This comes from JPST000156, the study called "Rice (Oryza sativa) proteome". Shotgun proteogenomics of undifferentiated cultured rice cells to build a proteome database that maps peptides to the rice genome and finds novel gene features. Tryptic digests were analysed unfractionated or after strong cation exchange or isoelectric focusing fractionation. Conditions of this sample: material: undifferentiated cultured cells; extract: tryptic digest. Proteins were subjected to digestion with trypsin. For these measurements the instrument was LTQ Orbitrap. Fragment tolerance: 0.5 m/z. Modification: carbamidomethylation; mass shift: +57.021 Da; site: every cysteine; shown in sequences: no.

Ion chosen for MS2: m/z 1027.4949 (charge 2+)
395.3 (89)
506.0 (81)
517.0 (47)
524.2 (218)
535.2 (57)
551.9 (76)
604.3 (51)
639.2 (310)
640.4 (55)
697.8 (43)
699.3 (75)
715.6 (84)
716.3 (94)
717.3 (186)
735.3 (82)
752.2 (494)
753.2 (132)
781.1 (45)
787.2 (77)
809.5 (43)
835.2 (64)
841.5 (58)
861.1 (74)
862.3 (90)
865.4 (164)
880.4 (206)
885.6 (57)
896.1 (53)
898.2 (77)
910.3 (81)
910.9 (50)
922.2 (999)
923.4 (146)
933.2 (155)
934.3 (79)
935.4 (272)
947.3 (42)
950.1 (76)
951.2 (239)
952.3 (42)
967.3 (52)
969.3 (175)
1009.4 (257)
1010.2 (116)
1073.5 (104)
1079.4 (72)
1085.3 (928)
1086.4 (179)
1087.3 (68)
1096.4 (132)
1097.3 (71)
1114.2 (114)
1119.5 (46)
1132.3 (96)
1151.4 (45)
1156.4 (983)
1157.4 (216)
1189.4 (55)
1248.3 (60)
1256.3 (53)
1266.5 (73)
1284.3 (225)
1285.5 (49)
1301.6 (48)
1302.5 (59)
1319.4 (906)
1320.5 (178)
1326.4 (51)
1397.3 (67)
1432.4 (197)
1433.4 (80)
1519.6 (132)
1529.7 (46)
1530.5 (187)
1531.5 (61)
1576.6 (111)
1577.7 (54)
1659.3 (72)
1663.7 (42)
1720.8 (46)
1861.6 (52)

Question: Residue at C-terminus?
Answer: R, arginine.

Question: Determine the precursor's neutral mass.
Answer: Take the m/z, subtract 1.00728, multiply what remains by 2, and you get 2052.975 Da.

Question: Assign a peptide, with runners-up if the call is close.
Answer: FSVGSGSLYAYGILDEGYR
Estimated confidence: near certain, 99%
Not ruled out: none found

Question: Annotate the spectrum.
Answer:
y_3: 395.3
y_4: 524.2
y_5: 639.2
y_6: 752.2
y_7: 865.4
y_8: 922.2
y_9: 1085.3
y_10: 1156.4
y_11: 1319.4
y_12: 1432.4
y_13: 1519.6
y_14: 1576.6
y_15: 1663.7
y_16: 1720.8
y_17++: 910.3
b_6: 535.2
b_8: 735.3
b_9: 898.2
b_10: 969.3
b_11: 1132.3
b_12: 1189.4
b_15: 1530.5
y_4-H2O: 506.0
y_11-H2O: 1301.6
b_6-H2O: 517.0
b_7-H2O: 604.3
b_8-H2O: 717.3
b_9-H2O: 880.4
b_10-H2O: 951.2
b_11-H2O: 1114.2
b_13-H2O: 1284.3
y_5 iso1: 640.4
y_6 iso1: 753.2
y_8 iso1: 923.4
b_10-H2O iso1: 952.3
y_9 iso1: 1086.4
y_10 iso1: 1157.4
b_13-H2O iso1: 1285.5
y_11 iso1: 1320.5
y_12 iso1: 1433.4
b_15 iso1: 1531.5
y_14 iso1: 1577.7

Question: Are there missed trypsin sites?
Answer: No, none.

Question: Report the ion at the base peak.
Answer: The ion observed at m/z 922.2 is y_8. It represents the last 8 residues (GILDEGYR), charge 1+.

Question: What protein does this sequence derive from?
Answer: Proteasome subunit beta (Os06g0153800, Q0DEG7), residues 186 to 204 (other genes whose proteins hold it: 3).

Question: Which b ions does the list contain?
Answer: b6, b8, b9, b10, b11, b12 and b15.